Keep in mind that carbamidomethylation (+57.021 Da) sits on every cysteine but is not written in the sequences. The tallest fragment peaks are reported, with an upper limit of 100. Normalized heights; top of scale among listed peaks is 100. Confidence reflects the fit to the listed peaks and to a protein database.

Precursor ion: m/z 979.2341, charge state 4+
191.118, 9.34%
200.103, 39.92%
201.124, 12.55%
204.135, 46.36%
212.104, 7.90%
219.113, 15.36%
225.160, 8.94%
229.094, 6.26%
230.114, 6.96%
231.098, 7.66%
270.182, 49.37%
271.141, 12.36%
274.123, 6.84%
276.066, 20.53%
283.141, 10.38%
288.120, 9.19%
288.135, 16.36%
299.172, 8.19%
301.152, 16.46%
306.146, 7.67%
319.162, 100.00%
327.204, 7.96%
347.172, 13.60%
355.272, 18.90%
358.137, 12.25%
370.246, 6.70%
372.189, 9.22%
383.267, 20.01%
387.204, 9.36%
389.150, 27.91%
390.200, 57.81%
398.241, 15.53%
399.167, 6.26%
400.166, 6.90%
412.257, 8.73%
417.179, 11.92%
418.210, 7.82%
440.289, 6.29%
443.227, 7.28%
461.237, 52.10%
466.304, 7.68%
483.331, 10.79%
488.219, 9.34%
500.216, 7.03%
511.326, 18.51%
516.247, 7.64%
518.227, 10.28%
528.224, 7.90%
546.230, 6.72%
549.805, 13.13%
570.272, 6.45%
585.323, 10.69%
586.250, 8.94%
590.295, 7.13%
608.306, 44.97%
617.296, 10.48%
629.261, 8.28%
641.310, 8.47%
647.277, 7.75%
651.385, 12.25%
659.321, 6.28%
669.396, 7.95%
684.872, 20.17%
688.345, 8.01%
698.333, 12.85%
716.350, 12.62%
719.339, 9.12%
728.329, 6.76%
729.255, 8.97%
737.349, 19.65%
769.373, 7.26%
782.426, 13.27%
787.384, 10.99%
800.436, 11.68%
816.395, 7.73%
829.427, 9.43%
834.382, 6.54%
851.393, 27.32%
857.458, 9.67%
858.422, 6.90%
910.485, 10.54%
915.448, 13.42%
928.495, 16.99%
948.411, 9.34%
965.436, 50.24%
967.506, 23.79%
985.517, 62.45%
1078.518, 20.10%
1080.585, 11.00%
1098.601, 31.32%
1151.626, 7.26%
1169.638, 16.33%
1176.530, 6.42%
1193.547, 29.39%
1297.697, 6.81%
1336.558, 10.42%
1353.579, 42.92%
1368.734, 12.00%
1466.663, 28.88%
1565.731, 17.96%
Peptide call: VGIIGAGTMGAGIAQAFAQTEGFTVVLCDINNEFAAN(deam)GK - firm
Elemental formula: C171H269N45O56S2
Bonds covered: 26 of 38
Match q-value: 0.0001
Source protein: 3-hydroxyacyl-CoA dehydrogenase, NAD binding domain protein (hbd, D5RAC0)
Protein positions: 3-41
Protein's organism: Fusobacterium nucleatum
Measured neutral mass: 3912.907 Da
Stretches of unproven order: V1-I3, G7-T8, F17-V25, G38-K39
Marked peaks:
ion	m/z
y2	204.135
y3	319.162
y4	390.200
y5	461.237
y6	608.306
y7	737.349
y8	851.393
y9	965.436
y10	1078.518
y11	1193.547
y12	1353.579
y13	1466.663
y14	1565.731
b3	270.182
b4	383.267
b5	440.289
b6	511.326
b8	669.396
b9	800.436
b10	857.458
b11	928.495
b12	985.517
b13	1098.601
b14	1169.638
b15	1297.697
b16	1368.734
y3-H2O	301.152
y4-H2O	372.189
y7-H2O	719.339
y9-NH3	948.411
y11-NH3	1176.530
y12-NH3	1336.558
b8-H2O	651.385
b9-H2O	782.426
b11-H2O	910.485
b12-H2O	967.506
b13-H2O	1080.585
b14-H2O	1151.626
a4	355.272
a6	483.331
internal-AF-CO	191.118
internal-AQ	200.103
internal-TV	201.124
internal-QT-H2O	212.104
internal-AF	219.113
internal-NN	229.094
internal-QT	230.114
internal-TE	231.098
internal-AQA	271.141
internal-LC	274.123
internal-CD	276.066
internal-TEG	288.120
internal-GFT-H2O	288.135
internal-IGAG	299.172
internal-GFT	306.146
internal-QAF	347.172
internal-NNE	358.137
internal-LCD	389.150
internal-AQAF	418.210
internal-VLCD	488.219

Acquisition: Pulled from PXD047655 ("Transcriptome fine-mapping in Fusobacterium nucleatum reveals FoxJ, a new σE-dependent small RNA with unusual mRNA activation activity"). The sample was prepared from Fusobacterium nucleatum subsp. nucleatum ATCC 23726. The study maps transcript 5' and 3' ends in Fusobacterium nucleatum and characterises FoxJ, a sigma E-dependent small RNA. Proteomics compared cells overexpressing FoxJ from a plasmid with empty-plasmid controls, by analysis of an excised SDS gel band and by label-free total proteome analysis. Recorded for this sample: strain: ATCC 23726; material: cells; genome: NZ_CP028109.1. Peptides were produced with trypsin as the protease. MS/MS on Orbitrap Fusion, fragmentation by HCD.